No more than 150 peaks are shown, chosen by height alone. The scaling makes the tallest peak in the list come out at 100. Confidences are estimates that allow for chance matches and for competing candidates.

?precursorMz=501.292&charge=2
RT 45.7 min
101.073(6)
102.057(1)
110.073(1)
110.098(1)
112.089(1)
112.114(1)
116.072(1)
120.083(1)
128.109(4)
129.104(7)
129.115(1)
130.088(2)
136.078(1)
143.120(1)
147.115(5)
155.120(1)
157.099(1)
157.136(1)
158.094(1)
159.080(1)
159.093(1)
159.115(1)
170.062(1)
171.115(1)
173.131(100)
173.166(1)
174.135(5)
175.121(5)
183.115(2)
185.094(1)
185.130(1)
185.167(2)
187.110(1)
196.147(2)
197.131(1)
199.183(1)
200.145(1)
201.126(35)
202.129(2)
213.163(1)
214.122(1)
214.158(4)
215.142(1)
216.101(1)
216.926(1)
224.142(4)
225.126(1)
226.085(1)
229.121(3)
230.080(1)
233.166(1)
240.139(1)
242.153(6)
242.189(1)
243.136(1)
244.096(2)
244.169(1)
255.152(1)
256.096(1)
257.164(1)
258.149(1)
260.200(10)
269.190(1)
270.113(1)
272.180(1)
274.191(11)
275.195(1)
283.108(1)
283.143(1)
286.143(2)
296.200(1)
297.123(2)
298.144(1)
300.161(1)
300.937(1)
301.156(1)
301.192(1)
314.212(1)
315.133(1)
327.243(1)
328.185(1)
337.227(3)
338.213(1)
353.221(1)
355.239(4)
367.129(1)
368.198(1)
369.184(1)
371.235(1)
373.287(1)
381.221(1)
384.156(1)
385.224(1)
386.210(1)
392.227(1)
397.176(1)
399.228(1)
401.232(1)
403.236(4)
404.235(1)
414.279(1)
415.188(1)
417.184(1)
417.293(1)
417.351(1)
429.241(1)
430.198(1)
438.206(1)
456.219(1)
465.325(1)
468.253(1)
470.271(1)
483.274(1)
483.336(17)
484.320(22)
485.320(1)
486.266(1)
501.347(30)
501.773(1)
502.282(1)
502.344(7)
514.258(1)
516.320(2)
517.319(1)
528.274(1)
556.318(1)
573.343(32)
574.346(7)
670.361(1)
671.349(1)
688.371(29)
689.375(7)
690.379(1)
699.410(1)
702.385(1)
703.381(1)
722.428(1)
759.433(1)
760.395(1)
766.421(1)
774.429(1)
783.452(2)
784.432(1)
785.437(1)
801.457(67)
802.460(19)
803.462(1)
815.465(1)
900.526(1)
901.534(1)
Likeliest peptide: TVLDGIEVR [0.99]
Mods: none
Molecular formula: C43H76N12O15
Share of listed intensity explained: 66%
Bond coverage: 8 of 8
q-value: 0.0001
Residues whose order the peaks leave open: none
Assigned peaks: 175.121 y1+ +R, 274.191 y2+ +V, 403.236 y3+ +E, 516.320 y4+ +I, 573.343 y5+ +G, 688.371 y6+ +D, 801.457 y7+ +L, 401.232 y7++, 900.526 y8+ +V, 201.126 b2+ +TV, 314.212 b3+ +L, 429.241 b4+ +D, 486.266 b5+ +G, 158.094 y1-NH3+, 257.164 y2-NH3+, 385.224 y3-H2O+, 386.210 y3-NH3+, 556.318 y5-NH3+, 670.361 y6-H2O+, 671.349 y6-NH3+, 783.452 y7-H2O+, 784.432 y7-NH3+, 392.227 y7-H2O++, 183.115 b2-H2O+, 296.200 b3-H2O+, 468.253 b5-H2O+, 173.131 a2+, 143.120 internal GI-CO, 171.115 internal GI, 185.167 internal VL-CO, 213.163 internal VL, 215.142 internal IE-CO, 225.126 internal IE-H2O, 229.121 internal LD, 243.136 internal IE, 286.143 internal LDG, 300.161 internal GIE, 399.228 internal LDGI, 415.188 internal DGIE, 102.057 immonium E, 112.089 immonium R-NH3, 129.115 immonium R, 174.135 a2+ isotope, 202.129 b2+ isotope, 275.195 y2+ isotope, 517.319 y4+ isotope, 574.346 y5+ isotope, 689.375 y6+ isotope, 690.379 y6+ 2nd isotope, 785.437 y7-NH3+ isotope, 802.460 y7+ isotope, 803.462 y7+ 2nd isotope, 901.534 y8+ isotope

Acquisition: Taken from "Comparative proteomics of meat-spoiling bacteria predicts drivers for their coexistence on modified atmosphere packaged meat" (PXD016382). Conditions of this sample: material: bacterial cells; medium: meat simulation medium; time: exponential growth phase. The enzyme used for digestion was trypsin. Fragment spectra were generated by HCD and measured on Q Exactive HF-X.